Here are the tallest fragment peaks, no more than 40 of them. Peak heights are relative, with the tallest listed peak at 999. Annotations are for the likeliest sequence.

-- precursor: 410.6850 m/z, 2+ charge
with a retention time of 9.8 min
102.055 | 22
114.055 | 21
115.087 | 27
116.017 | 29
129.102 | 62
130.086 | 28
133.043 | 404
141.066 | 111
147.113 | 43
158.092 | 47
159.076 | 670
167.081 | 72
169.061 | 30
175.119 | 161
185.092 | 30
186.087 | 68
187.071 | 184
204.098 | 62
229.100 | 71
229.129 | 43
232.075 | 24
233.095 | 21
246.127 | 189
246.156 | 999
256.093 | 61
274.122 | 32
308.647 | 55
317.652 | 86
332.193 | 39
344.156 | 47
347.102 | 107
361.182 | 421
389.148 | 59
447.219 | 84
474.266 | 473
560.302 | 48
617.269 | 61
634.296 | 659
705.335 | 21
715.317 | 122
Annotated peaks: 175.119: y1 | 246.156: y2 | 361.182: y3 | 474.266: y4 | 634.296: y5 | 317.652: y5^2 | 705.335: y6 | 187.071: b2 | 347.102: b3 | 158.092: y1-NH3 | 229.129: y2-NH3 | 344.156: y3-NH3 | 617.269: y5-NH3 | 169.061: b2-H2O | 159.076: a2 | 232.075: internal AC(cam) | 246.127: internal C(cam)L-CO | 274.122: internal C(cam)L | 389.148: internal C(cam)LN(deam) | 133.043: imm(C(cam))
Match: DAC(cam)LN(deam)AR
Chance of being right: 0.99
Modifications: carbamidomethylation on C3 and deamidation on N5; Calculated monoisotopic mass: 819.3545 Da; Share of listed intensity explained: 81%; Bond coverage: 6 of 6; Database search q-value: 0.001; Taxon: Homo sapiens; Observed mass: 819.355 Da; Residues the ladder does not order: none

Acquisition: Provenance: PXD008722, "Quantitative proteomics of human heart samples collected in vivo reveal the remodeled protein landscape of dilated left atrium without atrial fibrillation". Source species: Homo sapiens. Digestion enzyme: trypsin. Spectra were recorded on Q Exactive using HCD fragmentation.